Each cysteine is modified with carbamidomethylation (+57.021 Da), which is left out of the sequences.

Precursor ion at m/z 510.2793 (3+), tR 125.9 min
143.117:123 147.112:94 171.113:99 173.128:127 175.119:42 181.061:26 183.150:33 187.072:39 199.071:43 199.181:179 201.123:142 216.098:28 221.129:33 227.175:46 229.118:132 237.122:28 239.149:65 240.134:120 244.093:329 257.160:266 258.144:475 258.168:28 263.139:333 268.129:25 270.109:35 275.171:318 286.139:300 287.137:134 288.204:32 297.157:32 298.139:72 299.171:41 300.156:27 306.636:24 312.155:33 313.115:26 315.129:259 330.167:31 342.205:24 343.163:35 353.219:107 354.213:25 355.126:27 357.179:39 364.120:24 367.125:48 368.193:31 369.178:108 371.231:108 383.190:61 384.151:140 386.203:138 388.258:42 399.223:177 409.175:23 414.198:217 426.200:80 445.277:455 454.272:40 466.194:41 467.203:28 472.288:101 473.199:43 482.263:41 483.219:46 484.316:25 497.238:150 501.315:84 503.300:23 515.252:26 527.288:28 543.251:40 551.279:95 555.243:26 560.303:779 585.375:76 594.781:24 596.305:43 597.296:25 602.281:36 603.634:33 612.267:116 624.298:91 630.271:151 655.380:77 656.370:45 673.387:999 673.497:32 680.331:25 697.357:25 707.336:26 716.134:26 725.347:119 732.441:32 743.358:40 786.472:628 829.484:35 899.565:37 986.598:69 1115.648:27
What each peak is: y(6)+ at 673.387, y(5)+ at 560.303, y(7)+ at 786.472, y(2)-NH3+ at 258.144, y(4)+ at 445.277, b(3)+ at 244.093, y(2)+ at 275.171, internal-DAV at 286.139, y(2)-H2O+ at 257.160, b(4)+ at 315.129, b(5)+ at 414.198, internal-II-CO at 199.181, internal-ILDG at 399.223, b(7)+ at 630.271, internal-SI at 201.123, a(5)+ at 386.203, a(4)+ at 287.137, internal-VE at 229.118, internal-SI-CO at 173.128, internal-AV-CO at 143.117, b(8)-H2O+ at 725.347, b(7)-H2O+ at 612.267, y(3)-NH3+ at 371.231, internal-AV at 171.113, y(1)+ at 147.112, y(6)-H2O+ at 655.380, y(9)+ at 986.598, internal-II at 227.175, y(6)-NH3+ at 656.370, y(3)+ at 388.258, internal-GIQ at 299.171, b(8)+ at 743.358, internal-DA at 187.072, y(8)+ at 899.565, a(7)+ at 602.281, internal-GDAV at 343.163, internal-ESI-H2O at 312.155, internal-ESI at 330.167, a(3)+ at 216.098, internal-AVE at 300.156, internal-ILD at 342.205
Top candidate: AGDAVESIILDGIQK
Assignment confidence: 99%
Modified residues: none
Formula: C66H113N17O24
Calculated mass: 1527.8144 Da
Mass error: +1.1 ppm
Share of listed intensity explained: 71%
Bond coverage: 12 of 14
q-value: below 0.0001
Protein's organism: Bdellovibrio bacteriovorus

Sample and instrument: Recorded for this sample: organism: Bdellovibrio bacteriovorus; material: cells; extract: whole cell extract; method: Q Exactive, HCD, 120 min gradient. Cleaved with trypsin. Fragmented using HCD.